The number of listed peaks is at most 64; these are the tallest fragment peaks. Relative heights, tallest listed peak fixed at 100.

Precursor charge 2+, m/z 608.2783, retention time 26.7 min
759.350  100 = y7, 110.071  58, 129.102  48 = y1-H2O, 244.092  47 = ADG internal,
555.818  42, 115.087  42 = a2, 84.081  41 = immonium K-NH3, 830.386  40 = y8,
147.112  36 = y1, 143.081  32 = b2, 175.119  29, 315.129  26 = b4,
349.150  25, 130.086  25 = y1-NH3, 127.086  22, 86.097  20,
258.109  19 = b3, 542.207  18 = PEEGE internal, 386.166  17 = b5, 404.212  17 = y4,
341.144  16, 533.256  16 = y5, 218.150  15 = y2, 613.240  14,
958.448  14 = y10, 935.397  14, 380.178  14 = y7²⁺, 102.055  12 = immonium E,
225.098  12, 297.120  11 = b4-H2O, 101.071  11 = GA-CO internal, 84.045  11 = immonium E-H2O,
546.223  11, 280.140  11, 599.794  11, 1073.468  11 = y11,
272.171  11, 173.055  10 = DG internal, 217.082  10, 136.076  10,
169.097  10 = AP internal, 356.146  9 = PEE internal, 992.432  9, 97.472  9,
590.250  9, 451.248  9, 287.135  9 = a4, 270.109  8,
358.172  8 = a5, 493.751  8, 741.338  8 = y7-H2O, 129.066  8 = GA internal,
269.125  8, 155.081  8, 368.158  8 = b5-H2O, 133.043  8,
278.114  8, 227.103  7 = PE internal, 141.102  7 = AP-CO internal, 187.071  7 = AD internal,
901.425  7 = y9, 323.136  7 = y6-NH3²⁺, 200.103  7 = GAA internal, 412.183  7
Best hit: AADGAAPEEGEAK
Confidence: very strong
Monoisotopic mass: 1214.5415 Da | Error: +0.4 ppm | Share of listed intensity explained: 64% | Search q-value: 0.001 | Observed mass: 1214.542 Da | Specificity: one end was not made by the enzyme | Order not shown by the fragments: P7-E8, G10-E11

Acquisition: organism=Mus musculus. The sample: genotype: wild type. enzyme=trypsin. Instrument: Q Exactive Plus; fragmentation: HCD.